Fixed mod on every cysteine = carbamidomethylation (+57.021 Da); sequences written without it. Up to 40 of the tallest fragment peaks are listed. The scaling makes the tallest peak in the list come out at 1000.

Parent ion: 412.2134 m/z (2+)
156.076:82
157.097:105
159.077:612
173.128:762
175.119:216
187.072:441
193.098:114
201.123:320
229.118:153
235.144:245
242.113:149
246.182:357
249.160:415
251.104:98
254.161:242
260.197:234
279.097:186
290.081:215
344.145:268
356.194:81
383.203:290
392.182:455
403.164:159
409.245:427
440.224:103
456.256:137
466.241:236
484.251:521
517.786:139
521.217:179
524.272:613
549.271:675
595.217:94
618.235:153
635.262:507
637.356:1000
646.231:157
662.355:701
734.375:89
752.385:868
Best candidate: ADLDYVK (very strong)
Theoretical neutral mass: 822.4123 Da | Precursor error: -0.1 ppm | Share of listed intensity explained: 40% | Bonds covered: 5 of 6 | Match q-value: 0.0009 | Source protein: Sulfurtransferase (rhdA2, O67668) | Location: 162-168 | Measured neutral mass: 822.412 Da | Order not fixed by the main ion series: V6-K7
Annotation: 637.36 = y5 | 752.39 = y6 | 524.27 = y4 | 159.08 = a2 | 392.18 = int. LDY | 187.07 = b2 | 409.25 = y3 | 246.18 = y2 | 344.15 = int. DLD | 734.38 = y6-H2O

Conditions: The sample analysed here came from Aquifex aeolicus. The sample: strain: VF5; material: cells; medium: SME mineral medium with H2/CO2 and thiosulfate; time: late exponential phase; extract: soluble fraction. The enzyme used for digestion was trypsin. Mass spectrometer Q Exactive, fragmentation HCD.